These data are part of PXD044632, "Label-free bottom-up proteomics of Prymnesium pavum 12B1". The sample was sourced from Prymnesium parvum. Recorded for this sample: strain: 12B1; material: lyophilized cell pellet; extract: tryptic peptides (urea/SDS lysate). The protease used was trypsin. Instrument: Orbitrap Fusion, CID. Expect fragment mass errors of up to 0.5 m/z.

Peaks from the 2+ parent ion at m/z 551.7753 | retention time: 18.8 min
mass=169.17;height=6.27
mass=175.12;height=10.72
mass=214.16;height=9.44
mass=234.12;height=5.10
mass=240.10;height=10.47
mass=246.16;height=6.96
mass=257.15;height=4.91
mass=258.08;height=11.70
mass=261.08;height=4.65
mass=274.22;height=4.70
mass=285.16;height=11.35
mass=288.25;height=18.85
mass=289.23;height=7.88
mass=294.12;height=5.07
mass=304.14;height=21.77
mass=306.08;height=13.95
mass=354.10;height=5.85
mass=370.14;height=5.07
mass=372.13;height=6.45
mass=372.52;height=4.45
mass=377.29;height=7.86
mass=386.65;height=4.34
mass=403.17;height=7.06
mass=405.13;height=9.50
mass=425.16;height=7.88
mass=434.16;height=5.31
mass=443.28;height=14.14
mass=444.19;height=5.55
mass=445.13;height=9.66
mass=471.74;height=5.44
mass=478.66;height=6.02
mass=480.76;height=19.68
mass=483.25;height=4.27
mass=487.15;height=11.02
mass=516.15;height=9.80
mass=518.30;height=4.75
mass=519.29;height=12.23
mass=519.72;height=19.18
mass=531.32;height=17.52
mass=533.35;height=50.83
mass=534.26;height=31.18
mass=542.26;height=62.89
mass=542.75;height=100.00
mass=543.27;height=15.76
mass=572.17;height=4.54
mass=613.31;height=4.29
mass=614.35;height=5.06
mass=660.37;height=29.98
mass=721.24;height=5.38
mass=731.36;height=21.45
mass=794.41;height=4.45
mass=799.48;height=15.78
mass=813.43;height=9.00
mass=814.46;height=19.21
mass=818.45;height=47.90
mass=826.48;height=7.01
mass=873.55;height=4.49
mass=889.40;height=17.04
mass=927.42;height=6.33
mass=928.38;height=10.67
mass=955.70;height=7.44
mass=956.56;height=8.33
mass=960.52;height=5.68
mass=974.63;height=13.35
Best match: AAAASAEQVER
Probability: 0.99
Other contenders: none close
Theoretical neutral mass: 1101.5415 Da | Precursor error: -4.9 ppm | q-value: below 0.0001 | Protein match: Uncharacterized protein (AB1Y20_014987, A0AB34JZC1) | Species: Prymnesium parvum | Stretches of unproven order: none
Peak assignments: 175.12 is y1, 304.14 is y2, 403.17 is y3, 531.32 is y4, 660.37 is y5, 731.36 is y6, 818.45 is y7, 889.40 is y8, 960.52 is y9, 480.76 is y9²⁺, 214.16 is b3, 285.16 is b4, 372.13 is b5, 443.28 is b6, 572.17 is b7, 799.48 is b9, 928.38 is b10, 354.10 is b5-H2O, 425.16 is b6-H2O, 257.15 is a4, 542.75 is precursor-H2O²⁺, 444.19 is b6 13C